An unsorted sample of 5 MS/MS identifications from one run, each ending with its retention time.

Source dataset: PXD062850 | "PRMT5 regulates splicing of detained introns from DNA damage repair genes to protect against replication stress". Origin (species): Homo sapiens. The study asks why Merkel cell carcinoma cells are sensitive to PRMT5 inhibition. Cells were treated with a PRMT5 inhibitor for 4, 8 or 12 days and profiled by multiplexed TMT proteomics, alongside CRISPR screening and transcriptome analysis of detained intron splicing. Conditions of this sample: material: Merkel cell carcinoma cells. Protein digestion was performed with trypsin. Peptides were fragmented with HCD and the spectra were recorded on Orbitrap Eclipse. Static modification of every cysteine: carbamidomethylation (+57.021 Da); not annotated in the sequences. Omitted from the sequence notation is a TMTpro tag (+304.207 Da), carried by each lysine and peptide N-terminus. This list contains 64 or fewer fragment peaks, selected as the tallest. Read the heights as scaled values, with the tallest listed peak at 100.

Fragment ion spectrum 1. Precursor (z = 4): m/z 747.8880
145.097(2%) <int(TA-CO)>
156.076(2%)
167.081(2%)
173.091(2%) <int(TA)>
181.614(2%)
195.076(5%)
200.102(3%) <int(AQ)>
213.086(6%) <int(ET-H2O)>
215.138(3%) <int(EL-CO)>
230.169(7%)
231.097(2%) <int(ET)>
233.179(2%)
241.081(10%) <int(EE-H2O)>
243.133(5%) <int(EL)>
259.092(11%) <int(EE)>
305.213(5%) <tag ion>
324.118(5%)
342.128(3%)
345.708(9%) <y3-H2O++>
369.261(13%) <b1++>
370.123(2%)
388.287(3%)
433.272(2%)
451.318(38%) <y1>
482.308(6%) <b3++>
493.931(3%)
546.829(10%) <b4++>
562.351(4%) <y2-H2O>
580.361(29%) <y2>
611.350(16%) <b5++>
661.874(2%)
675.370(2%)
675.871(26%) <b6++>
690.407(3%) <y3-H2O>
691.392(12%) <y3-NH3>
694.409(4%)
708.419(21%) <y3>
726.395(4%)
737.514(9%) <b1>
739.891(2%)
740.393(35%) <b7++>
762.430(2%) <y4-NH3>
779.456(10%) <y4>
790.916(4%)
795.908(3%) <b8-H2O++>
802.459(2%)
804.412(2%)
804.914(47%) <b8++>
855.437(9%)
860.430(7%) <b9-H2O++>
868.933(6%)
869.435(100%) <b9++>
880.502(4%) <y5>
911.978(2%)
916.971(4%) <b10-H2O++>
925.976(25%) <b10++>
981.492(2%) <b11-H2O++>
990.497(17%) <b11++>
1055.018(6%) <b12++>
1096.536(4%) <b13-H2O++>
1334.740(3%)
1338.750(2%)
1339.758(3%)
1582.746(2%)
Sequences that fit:
  KPEEEEEEELEETAQEK | 99%
Recorded at 24.2 min

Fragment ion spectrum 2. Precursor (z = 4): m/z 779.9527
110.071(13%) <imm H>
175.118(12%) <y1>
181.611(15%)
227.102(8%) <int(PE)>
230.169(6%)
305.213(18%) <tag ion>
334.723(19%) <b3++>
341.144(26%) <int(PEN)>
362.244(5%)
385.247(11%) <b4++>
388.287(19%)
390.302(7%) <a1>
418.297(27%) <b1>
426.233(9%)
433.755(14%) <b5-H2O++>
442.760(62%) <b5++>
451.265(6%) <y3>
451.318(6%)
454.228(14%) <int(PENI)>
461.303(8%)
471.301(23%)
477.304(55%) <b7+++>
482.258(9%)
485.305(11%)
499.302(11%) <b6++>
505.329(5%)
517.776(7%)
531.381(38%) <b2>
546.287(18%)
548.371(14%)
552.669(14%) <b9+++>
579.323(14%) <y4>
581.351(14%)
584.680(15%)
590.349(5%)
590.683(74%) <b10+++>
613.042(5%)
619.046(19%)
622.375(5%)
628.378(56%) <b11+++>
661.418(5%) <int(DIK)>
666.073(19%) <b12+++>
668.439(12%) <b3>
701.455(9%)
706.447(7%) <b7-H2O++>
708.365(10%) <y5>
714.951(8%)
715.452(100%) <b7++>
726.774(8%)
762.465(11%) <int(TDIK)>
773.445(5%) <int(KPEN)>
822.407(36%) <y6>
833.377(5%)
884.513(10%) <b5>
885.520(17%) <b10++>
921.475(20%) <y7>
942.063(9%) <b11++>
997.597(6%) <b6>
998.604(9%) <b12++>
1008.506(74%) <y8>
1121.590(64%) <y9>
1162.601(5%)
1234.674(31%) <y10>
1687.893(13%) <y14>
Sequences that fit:
  IIHTDIKPENILLSVNEQYIR | 99%
Recorded at 68.7 min

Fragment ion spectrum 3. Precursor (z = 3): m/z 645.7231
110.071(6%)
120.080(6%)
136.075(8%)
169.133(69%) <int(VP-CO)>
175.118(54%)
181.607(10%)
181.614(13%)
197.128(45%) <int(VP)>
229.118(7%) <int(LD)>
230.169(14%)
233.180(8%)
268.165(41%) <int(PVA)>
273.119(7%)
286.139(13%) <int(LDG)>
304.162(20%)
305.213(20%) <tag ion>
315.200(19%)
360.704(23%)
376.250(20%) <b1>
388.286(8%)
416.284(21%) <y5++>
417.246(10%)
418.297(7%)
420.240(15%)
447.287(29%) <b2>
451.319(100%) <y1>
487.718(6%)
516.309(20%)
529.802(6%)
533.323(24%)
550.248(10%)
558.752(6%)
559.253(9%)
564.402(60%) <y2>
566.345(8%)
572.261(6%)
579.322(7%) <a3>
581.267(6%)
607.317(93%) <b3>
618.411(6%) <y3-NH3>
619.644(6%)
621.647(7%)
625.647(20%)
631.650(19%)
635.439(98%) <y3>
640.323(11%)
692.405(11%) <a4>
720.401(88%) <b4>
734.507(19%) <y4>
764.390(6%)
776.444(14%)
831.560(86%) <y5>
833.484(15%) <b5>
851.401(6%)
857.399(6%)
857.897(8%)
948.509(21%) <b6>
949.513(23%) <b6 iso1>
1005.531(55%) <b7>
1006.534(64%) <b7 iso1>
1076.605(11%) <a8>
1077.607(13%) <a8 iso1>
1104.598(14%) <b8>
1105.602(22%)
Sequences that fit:
  AACLLDGVPVALK | 99%
Recorded at 67.3 min

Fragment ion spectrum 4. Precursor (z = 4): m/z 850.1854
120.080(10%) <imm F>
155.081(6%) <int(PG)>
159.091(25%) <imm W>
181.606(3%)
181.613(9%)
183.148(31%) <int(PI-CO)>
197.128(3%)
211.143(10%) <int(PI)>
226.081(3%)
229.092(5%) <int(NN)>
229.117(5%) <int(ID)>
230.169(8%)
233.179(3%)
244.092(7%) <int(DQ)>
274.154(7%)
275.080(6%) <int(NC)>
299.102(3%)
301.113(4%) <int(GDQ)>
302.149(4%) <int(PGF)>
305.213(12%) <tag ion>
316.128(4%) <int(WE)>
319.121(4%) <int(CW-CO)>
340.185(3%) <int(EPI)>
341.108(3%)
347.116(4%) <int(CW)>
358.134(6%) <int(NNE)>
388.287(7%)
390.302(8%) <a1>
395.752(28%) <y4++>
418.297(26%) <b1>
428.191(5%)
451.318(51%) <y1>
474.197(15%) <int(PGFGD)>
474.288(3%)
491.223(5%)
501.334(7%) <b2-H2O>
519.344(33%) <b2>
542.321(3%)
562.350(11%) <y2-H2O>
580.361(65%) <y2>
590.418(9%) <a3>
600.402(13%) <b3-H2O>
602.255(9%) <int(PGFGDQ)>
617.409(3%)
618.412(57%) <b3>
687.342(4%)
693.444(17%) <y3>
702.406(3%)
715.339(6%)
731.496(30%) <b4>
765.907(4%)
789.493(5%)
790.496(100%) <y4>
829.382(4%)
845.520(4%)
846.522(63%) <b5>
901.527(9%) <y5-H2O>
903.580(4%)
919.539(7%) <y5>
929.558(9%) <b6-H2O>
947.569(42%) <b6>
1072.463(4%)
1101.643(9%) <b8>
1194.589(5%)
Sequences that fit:
  LTVIDTPGFGDQINNENCWEPIEK | 99%
Recorded at 72.5 min

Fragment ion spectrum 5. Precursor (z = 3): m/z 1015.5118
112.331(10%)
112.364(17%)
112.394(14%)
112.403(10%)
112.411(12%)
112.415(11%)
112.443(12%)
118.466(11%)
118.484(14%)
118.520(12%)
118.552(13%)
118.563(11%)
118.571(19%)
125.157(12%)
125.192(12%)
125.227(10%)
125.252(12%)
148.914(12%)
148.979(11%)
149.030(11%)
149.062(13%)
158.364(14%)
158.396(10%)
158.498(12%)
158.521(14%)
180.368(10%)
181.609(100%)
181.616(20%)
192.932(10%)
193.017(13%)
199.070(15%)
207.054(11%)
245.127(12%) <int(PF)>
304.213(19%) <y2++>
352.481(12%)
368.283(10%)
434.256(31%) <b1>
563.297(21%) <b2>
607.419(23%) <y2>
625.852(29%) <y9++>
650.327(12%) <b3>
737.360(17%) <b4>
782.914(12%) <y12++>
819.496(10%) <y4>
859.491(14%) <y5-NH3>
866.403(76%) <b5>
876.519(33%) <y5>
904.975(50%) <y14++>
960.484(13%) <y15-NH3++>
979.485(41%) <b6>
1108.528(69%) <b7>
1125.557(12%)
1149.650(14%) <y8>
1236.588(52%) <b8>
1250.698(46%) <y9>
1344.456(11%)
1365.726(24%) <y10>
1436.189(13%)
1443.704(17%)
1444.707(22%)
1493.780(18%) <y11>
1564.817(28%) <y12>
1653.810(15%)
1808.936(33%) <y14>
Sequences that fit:
  EESSELEQPFAQDTSSVGPDRK | 99%
Recorded at 24.1 min